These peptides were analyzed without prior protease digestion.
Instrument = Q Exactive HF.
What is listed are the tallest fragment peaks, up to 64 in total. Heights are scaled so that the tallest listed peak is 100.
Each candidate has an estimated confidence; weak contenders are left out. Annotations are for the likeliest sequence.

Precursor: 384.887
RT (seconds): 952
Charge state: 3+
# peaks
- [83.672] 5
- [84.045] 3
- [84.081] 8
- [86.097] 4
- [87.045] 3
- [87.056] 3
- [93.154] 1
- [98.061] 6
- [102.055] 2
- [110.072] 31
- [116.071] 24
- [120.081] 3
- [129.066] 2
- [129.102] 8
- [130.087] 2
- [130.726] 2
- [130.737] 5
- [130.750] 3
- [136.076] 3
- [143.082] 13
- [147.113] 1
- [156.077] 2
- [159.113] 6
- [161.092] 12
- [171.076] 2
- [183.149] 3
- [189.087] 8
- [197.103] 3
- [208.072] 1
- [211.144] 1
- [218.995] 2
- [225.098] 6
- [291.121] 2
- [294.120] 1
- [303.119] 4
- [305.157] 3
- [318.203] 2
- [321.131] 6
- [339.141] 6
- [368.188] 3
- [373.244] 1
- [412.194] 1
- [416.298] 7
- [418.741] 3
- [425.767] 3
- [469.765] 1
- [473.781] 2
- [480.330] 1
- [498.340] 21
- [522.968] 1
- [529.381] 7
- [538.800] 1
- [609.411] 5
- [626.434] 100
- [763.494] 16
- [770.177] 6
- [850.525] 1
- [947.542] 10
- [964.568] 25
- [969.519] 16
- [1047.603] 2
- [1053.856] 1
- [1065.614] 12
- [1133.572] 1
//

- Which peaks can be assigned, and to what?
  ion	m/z
y_1 +K	147.113
y_3 +LR	416.298
y_4 +I	529.381
y_5 +P	626.434
y_6 +H	763.494
y_7 +S	850.525
y_7(2+)	425.767
y_8 +N	964.568
y_9 +T	1065.614
b_2 +ST	189.087
y_1-18	129.102
y_1-17	130.087
y_5-17	609.411
y_8-17	947.542
y_8-18(2+)	473.781
y_9-18	1047.603
b_2-18	171.076
a_2	161.092
PI-28 internal	183.149
SH-28 internal	197.103
PI internal	211.144
SH internal	225.098
NSH-18 internal	321.131
NSH internal	339.141
PILR internal	480.330
immonium K-17	84.081
immonium L/I	86.097
immonium N	87.056
immonium H	110.072

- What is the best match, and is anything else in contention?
  STNSHPILRK (99%)

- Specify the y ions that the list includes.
  y1, y3, y4, y5, y6, y7, y8 and y9.